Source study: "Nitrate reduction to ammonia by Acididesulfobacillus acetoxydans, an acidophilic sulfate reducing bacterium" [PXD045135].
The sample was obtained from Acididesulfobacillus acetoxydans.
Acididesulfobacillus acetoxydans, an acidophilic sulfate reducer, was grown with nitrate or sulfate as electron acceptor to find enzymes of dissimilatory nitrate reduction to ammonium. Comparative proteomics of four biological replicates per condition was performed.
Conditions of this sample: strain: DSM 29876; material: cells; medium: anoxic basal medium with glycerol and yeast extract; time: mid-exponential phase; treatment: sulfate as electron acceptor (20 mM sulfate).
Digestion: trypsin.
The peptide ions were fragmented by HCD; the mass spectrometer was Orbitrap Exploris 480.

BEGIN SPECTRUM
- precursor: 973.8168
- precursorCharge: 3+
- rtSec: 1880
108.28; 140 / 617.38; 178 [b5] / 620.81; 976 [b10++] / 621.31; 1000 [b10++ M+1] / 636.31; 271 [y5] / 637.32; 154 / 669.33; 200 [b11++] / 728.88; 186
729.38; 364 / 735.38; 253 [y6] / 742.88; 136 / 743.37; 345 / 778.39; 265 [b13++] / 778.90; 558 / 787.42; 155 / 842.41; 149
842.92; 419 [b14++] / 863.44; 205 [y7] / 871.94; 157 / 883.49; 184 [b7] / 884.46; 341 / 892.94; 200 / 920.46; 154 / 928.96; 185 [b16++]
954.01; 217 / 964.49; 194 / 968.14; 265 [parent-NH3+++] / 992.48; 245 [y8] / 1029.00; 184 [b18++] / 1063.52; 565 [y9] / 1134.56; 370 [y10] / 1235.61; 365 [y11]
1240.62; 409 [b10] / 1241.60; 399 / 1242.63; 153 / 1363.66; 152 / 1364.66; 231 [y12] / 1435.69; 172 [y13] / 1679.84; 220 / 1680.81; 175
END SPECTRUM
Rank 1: RLYALHEQNDPFAQ[Deamidated]TAAEQVFENAR [favoured, 70%] / RLYALHEQNDPFAQTAAEQVFENAR picked at isotope +1 [outside chance, 30%]
Observed mass: 2918.429 Da